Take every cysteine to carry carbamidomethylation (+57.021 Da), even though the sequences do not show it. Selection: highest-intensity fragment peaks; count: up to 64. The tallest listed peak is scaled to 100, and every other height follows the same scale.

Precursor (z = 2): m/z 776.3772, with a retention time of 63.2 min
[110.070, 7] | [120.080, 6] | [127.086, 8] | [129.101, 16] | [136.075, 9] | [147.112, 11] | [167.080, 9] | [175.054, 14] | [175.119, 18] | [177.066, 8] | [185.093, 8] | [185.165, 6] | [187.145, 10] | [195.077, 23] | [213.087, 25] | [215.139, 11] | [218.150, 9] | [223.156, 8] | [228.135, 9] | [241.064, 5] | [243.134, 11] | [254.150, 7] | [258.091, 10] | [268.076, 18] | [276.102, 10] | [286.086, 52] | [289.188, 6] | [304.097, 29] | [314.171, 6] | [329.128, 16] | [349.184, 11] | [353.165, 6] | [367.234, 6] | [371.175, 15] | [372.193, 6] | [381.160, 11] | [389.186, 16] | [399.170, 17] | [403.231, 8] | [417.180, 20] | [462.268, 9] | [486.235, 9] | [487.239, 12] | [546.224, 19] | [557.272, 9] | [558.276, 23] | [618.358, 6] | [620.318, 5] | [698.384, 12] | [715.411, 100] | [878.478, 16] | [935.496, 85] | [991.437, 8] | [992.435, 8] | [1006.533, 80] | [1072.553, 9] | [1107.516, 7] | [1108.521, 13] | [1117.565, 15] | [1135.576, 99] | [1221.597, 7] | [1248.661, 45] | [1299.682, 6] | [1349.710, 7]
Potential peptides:
  [Acetyl]-CTIEAGYPGVLSSR (almost certain)
Molecular formula: C66H106N18O23S
Calculated mass: 1550.7399 Da
Bond coverage: 11 of 13
Protein match: Retinaldehyde-binding protein 1 (RLBP1, P12271)
Ion assignments: 175.119 = y_1 +R | 349.184 = y_3 +SS | 462.268 = y_4 +L | 618.358 = y_6 +GV | 715.411 = y_7 +P | 878.478 = y_8 +Y | 935.496 = y_9 +G | 1006.533 = y_10 +A | 1135.576 = y_11 +E | 1248.661 = y_12 +I | 1349.710 = y_13 +T | 304.097 = b_2 +[Acetyl]-CT | 417.180 = b_3 +I | 546.224 = b_4 +E | 698.384 = y_7-NH3 | 1117.565 = y_11-H2O | 286.086 = b_2-H2O | 399.170 = b_3-H2O | 175.054 = a_1 | 276.102 = a_2 | 389.186 = a_3 | 187.145 = int TI-CO | 215.139 = int TI | 243.134 = int IE | 254.150 = int PGV | 314.171 = int IEA | 367.234 = int PGVL | 136.075 = immonium Y

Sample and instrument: Source species: Homo sapiens. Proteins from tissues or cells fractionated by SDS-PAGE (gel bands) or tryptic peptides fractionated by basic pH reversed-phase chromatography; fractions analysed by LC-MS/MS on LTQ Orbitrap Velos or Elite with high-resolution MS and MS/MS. Sample details: clinical group: histologically normal; time: adult; material: retina; extract: SDS-PAGE gel protein fractionation; method: gel fractionation, LTQ Orbitrap Elite; fraction: 17. The enzyme used for digestion was trypsin. Fragmentation | HCD.